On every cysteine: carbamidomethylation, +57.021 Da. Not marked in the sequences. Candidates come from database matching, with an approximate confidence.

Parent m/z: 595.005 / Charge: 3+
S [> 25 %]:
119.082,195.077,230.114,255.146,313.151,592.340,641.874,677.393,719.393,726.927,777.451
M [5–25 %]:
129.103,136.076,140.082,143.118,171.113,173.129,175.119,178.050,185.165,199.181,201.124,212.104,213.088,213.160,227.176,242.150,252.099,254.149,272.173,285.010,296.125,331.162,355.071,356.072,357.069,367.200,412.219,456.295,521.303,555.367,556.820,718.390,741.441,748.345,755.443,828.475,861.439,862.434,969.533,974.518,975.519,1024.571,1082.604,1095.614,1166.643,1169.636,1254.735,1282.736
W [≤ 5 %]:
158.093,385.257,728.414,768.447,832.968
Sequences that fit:
#1 TQTVAVAAGRSWVAIPR, high
Taxon: Homo sapiens; Residues the ladder does not order: T1-Q2, G9-R10
Annotation:
143.12	internal VA-CO
158.09	y1-NH3+
171.11	internal VA
173.13	internal TV-CO
175.12	y1+
201.12	internal TV
212.10	b2-H2O+
213.09	b2-NH3+
230.11	b2+
242.15	internal AVA
255.15	y2-NH3+
272.17	y2+
313.15	b3-H2O+
331.16	b3+
385.26	y3+
412.22	b4-H2O+
456.30	y4+
521.30	y9++
555.37	y5+
556.82	y10++
592.34	y11++
641.87	y12++
677.39	y13++
726.93	y14++
741.44	y6+
768.45	y15-H2O++
777.45	y15++
828.48	y7+
832.97	y16-NH3++
1095.61	y10-NH3+
1166.64	y11-NH3+
1282.74	y12+

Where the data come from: Origin (species): Homo sapiens. The proteins were cleaved with trypsin. Method used for fragmentation: HCD.